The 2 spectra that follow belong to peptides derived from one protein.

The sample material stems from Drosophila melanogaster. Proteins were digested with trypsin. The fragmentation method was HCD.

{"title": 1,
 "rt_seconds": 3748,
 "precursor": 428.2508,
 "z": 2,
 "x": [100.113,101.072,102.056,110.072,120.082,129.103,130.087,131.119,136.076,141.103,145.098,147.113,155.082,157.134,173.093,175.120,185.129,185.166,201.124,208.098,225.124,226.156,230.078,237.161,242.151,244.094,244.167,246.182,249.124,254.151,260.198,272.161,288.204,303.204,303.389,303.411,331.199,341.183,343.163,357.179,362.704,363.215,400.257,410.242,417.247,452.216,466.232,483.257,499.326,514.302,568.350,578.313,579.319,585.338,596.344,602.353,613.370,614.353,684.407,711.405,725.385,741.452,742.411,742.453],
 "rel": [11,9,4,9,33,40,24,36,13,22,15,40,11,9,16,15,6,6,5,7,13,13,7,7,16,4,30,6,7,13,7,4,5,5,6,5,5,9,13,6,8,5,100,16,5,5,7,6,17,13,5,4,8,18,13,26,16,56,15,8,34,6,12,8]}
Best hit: LQDVPGVK (confidence 99%)
Peak identities: 101.072 = imm. Q, 129.103 = y1-H2O, 130.087 = y1-NH3, 147.113 = y1, 225.124 = b2-NH3, 242.151 = b2, 246.182 = y2, 254.151 = int. VPG, 303.204 = y3, 343.163 = int. QDV, 357.179 = b3, 362.704 = y7-H2O++, 400.257 = y4, 499.326 = y5, 596.344 = y6-H2O, 614.353 = y6, 725.385 = y7-NH3, 742.411 = y7
Apparently also in the isolation window: TAVAPIER, charge 2, m/z 428.75; its peaks: 173.093 = b2, 175.120 = y1, 272.161 = b3, 417.247 = y3, 514.302 = y4, 585.338 = y5, 684.407 = y6

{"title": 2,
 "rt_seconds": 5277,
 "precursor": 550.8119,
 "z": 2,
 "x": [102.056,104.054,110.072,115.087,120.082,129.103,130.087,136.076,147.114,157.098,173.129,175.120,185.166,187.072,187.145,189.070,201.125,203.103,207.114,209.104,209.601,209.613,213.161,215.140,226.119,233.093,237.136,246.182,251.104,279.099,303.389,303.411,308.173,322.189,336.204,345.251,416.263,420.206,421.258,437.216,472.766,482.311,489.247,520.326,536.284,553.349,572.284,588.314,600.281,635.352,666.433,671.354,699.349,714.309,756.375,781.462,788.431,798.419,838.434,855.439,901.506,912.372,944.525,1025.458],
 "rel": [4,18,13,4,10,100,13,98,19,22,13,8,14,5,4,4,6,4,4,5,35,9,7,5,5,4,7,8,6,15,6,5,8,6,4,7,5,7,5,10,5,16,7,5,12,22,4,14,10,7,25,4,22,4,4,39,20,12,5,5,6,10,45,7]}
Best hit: GVYDLAHVVK (confidence 99%)
Peak identities: 110.072 = imm. H, 129.103 = a2, 130.087 = y1-NH3, 136.076 = imm. Y, 147.114 = y1, 157.098 = b2, 209.104 = int. AH, 237.136 = int. HV, 246.182 = y2, 251.104 = int. YD-CO, 279.099 = int. YD, 308.173 = int. AHV, 322.189 = int. LAH, 336.204 = int. HVV, 345.251 = y3, 421.258 = int. LAHV, 437.216 = int. DLAH, 472.766 = y8++, 482.311 = y4, 553.349 = y5, 666.433 = y6, 756.375 = b7, 781.462 = y7, 855.439 = b8, 944.525 = y8

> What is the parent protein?
Small ribosomal subunit protein uS12m (tko, P10735).

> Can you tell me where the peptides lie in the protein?
LQDVPGVK (115-122), GVYDLAHVVK (128-137).

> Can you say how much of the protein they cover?
Of 140 residues, they cover 18 (13%).